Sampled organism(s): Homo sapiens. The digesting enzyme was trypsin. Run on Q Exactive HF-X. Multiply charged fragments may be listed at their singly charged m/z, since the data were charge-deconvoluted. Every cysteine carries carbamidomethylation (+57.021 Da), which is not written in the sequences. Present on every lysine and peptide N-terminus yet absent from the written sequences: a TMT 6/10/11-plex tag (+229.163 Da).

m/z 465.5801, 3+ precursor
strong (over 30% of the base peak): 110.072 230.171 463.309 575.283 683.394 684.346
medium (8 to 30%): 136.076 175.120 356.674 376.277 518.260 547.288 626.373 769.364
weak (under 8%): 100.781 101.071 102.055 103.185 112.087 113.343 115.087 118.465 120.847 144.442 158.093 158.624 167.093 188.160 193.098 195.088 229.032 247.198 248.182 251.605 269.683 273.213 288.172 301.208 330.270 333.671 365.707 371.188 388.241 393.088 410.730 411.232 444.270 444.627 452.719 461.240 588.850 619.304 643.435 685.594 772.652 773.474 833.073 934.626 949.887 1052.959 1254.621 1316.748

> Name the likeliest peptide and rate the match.
ACGGHGYSK
P(correct): 99%

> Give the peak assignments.
110.07 (imm H); 136.08 (imm Y); 167.09 (int GH-CO); 195.09 (int GH); 230.17 (cleaved tag); 273.21 (a1); 301.21 (b1); 356.67 (b5²⁺); 376.28 (y1); 410.73 (y5²⁺); 411.23 (y5²⁺ iso1); 461.24 (b2); 463.31 (y2); 518.26 (b3); 547.29 (a4); 575.28 (b4); 626.37 (y3); 683.39 (y4); 769.36 (b6)

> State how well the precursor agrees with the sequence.
Theoretical m/z 465.5799; mass error +0.5 ppm.

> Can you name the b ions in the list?
b1, b2, b3, b4, b5 and b6.

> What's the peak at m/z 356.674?
Ion b5²⁺ is the peak at m/z 356.674: the first 5 residues (ACGGH), charge 2+.

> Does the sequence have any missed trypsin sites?
The peptide contains none.